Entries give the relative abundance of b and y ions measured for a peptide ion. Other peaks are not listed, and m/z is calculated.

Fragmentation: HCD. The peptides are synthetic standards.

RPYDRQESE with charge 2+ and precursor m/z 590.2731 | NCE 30
148.0604 ... 16 [y1+]
235.0925 ... 33 [y2+]
254.1611 ... 16 [b2+]
344.6799 ... 22 [b5++]
408.7092 ... 17 [b6++]
417.2245 ... 7 [b3+]
473.2305 ... 83 [b7++]
512.2225 ... 22 [y8++]
516.7465 ... 35 [b8++]
532.2514 ... 100 [b4+]
648.2947 ... 95 [y5+]
688.3525 ... 7 [b5+]
763.3217 ... 13 [y6+]
926.3850 ... 16 [y7+]
1023.4378 ... 85 [y8+]

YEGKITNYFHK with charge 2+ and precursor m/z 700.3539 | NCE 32
147.1128 ... 22 [y1+]
284.1717 ... 75 [y2+]
293.1132 ... 50 [b2+]
350.1347 ... 17 [b3+]
431.2401 ... 26 [y3+]
461.7427 ... 3 [y7++]
478.2296 ... 16 [b4+]
485.2375 ... 2 [b8++]
525.7902 ... 9 [y8++]
554.3009 ... 59 [y9++]
591.3137 ... 35 [b5+]
594.3035 ... 17 [y4+]
618.8222 ... 20 [y10++]
627.3011 ... 12 [b10++]
692.3614 ... 9 [b6+]
708.3464 ... 23 [y5+]
806.4043 ... 8 [b7+]
809.3940 ... 100 [y6+]
922.4781 ... 92 [y7+]
969.4677 ... 8 [b8+]
1050.5731 ... 8 [y8+]
1107.5946 ... 50 [y9+]
1116.5360 ... 14 [b9+]
1236.6372 ... 7 [y10+]
1253.5950 ... 5 [b10+]

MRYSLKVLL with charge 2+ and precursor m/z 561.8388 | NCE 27
132.1019 ... 2 [y1+]
245.1860 ... 39 [y2+]
288.1489 ... 3 [b2+]
344.2544 ... 4 [y3+]
390.2153 ... 12 [b6++]
439.7495 ... 66 [b7++]
451.2122 ... 1 [b3+]
472.3493 ... 3 [y4+]
496.2915 ... 100 [b8++]
538.2442 ... 2 [b4+]
651.3283 ... 26 [b5+]
779.4233 ... 54 [b6+]
835.5287 ... 1 [y7+]
878.4917 ... 48 [b7+]
991.5757 ... 2 [b8+]

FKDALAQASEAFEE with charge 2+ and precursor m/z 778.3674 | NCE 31
148.0604 ... 100 [y1+]
276.1707 ... 24 [b2+]
391.1976 ... 18 [b3+]
424.1714 ... 50 [y3+]
462.2347 ... 26 [b4+]
495.2086 ... 18 [y4+]
531.2667 ... 15 [b10++]
566.7853 ... 18 [b11++]
575.3188 ... 56 [b5+]
624.2512 ... 6 [y5+]
640.3195 ... 6 [b12++]
646.3559 ... 59 [b6+]
711.2832 ... 6 [y6+]
774.4145 ... 50 [b7+]
845.4516 ... 47 [b8+]
932.4836 ... 18 [b9+]
981.4160 ... 6 [y9+]
1061.5262 ... 29 [b10+]
1132.5634 ... 91 [b11+]
1279.6317 ... 47 [b12+]
1408.6591 ... 6 [y13+]

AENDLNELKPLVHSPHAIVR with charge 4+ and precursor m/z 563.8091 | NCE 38
175.1190 ... 21 [y1+]
201.0870 ... 36 [b2+]
274.1874 ... 5 [y2+]
298.1874 ... 24 [y5++]
315.1299 ... 2 [b3+]
346.7137 ... 13 [y6++]
387.2714 ... 8 [y3+]
390.2298 ... 5 [y7++]
409.2437 ... 6 [y11+++]
430.1569 ... 2 [b4+]
458.3085 ... 23 [y4+]
458.7592 ... 20 [y8++]
508.2934 ... 10 [y9++]
564.8354 ... 4 [y10++]
595.3674 ... 17 [y5+]
608.3599 ... 2 [y16+++]
613.3618 ... 51 [y11++]
677.4093 ... 16 [y12++]
692.4202 ... 100 [y6+]
733.9514 ... 4 [y13++]
779.4523 ... 60 [y7+]
798.4727 ... 1 [y14++]
855.4941 ... 2 [y15++]
916.5112 ... 47 [y8+]
1015.5796 ... 16 [y9+]
1128.6637 ... 4 [y10+]
1225.7164 ... 36 [y11+]
1353.8114 ... 1 [y12+]